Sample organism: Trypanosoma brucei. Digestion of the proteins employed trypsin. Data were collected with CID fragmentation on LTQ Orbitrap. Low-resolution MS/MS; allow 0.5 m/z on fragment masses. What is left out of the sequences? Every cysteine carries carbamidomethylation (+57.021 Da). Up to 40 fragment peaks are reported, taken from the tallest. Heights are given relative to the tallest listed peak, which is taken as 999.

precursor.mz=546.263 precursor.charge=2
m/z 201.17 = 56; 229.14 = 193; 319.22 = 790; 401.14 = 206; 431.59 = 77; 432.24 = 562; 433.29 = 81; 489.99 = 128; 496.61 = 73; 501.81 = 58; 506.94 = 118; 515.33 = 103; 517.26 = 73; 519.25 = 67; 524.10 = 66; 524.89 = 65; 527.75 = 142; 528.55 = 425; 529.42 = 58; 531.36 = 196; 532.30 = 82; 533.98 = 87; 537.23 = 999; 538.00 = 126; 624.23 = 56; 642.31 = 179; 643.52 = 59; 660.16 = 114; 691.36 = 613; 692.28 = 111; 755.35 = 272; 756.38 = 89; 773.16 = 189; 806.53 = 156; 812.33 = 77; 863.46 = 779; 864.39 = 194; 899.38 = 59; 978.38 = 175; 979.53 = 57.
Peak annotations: precursor-H2O++ (537.23) | y3 (319.22) | y8 (863.46) | y6 (691.36) | y4 (432.24) | b7-H2O (755.35) | b4 (401.14) | y5 (531.36) | y8 iso1 (864.39) | b2 (229.14) | b6-H2O (642.31) | y9 (978.38) | y7 (806.53) | y9++ (489.99) | b6 (660.16) | y6 iso1 (692.28) | b7-H2O iso1 (756.38) | y5 iso1 (532.30) | y4 iso1 (433.29) | b8-H2O (812.33) | b9-H2O (899.38) | y9 iso1 (979.53) | a2 (201.17)
First choice: LDGDCVLGSR, 99%
Molecular formula: C43H74N14O17S
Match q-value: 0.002
Source protein: CCT-theta (Tb10.6k15.2330, Q38AE5)
Location: 202-211